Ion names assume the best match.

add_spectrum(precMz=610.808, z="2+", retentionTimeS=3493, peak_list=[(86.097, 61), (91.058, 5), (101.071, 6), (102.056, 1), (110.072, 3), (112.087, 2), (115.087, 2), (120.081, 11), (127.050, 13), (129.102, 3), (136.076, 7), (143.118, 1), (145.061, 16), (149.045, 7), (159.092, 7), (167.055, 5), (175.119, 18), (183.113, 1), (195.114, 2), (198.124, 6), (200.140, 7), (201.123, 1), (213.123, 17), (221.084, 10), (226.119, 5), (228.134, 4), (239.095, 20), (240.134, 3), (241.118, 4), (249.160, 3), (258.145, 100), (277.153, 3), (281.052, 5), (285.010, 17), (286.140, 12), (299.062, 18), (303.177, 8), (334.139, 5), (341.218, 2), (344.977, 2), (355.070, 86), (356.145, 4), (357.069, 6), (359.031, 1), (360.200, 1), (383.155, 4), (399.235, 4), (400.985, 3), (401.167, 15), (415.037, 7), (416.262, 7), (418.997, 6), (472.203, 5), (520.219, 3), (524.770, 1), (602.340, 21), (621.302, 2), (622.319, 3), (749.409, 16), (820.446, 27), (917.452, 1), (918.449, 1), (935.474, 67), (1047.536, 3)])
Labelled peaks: 175.119 y1 +R; 303.177 y2 +Q; 416.262 y3 +L; 602.340 y4 +W; 749.409 y5 +F; 820.446 y6 +A; 935.474 y7 +D; 286.140 b2 +(+57.02)-DI; 401.167 b3 +D; 472.203 b4 +A; 399.235 y3-17; 383.155 b3-18; 145.061 a1; 258.145 a2; 334.139 int DAF; 520.219 int DAFW; 86.097 L/I immonium; 101.071 Q immonium; 112.087 R-17 immonium; 120.081 F immonium; 159.092 W immonium
Candidate peptides:
  (+57.02)-DIDAFWLQR (confidence 45%)
  D(+57.02)IDAFWLQR (confidence 20%)
  something else (confidence 35%)
Positional isomers that this scan does not fully resolve.

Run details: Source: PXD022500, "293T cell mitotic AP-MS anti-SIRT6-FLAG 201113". The specimen is from Homo sapiens. Paclitaxel-arrested 293T cells lysed, anti-FLAG immunoprecipitation, SDS-PAGE, in-gel tryptic digestion; nano-LC C18 120 min gradient, Q Exactive HF-X DDA, ion trap CID MS/MS; Sequest HT/Proteome Discoverer and SAINT scoring. Sample conditions: strain: HEK293T; material: cells; treatment: paclitaxel (mitotic arrest); time: mitosis; medium: DMEM with 10% fetal bovine serum; extract: anti-FLAG immunoprecipitation, in-gel digest. The digest was prepared with trypsin. Which fragmentation method? HCD.